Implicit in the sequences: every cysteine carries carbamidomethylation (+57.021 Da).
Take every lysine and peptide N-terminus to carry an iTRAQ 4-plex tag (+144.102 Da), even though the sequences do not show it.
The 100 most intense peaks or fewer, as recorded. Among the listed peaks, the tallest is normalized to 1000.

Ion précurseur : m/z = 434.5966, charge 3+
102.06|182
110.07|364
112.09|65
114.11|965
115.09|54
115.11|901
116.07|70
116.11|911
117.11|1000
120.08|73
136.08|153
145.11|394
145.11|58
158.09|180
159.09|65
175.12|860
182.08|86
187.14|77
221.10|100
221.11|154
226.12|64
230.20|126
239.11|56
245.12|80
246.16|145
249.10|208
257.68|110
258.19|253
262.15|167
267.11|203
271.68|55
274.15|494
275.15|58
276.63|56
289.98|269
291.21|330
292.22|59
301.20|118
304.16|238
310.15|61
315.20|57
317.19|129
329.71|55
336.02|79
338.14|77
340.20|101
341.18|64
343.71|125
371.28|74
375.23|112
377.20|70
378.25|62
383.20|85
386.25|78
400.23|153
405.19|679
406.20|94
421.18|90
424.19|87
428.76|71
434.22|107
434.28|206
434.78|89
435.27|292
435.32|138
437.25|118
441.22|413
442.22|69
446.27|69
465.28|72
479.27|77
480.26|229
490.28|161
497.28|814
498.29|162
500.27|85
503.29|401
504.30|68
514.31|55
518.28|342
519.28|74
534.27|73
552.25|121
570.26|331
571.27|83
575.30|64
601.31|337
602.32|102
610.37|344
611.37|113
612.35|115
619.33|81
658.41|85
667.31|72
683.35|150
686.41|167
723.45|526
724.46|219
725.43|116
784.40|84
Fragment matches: 175.12 [y1]; 262.15 [y2]; 375.23 [y3]; 446.27 [y4]; 503.29 [y5]; 271.68 [b3++]; 315.20 [b4++]; 686.41 [b5]; 343.71 [b5++]; 428.76 [b7++]; 158.09 [y1-NH3]; 245.12 [y2-NH3]; 658.41 [a5]; 112.09 [Imm-R-NH3]; 145.11 [intact tag]; 114.11 [reporter ion]; 115.11 [reporter ion]; 116.11 [reporter ion]; 117.11 [reporter ion]; 504.30 [y5 M+1]
Proposed sequence: RIQSGLGALSR
Est. probability: 0.95
Other possibilities: IRQSGLGALSR (prob. 0.05)
These differ by one swap of neighbours.
Theoretical neutral mass: 1300.7697 Da | Mass error: -1.3 ppm | Taxon: Mus musculus | Precursor neutral mass: 1300.768 Da | Order not shown by the fragments: R1-Q3

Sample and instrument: The biological material was derived from Mus musculus. Digested with trypsin. Note that the instrument was Q Exactive.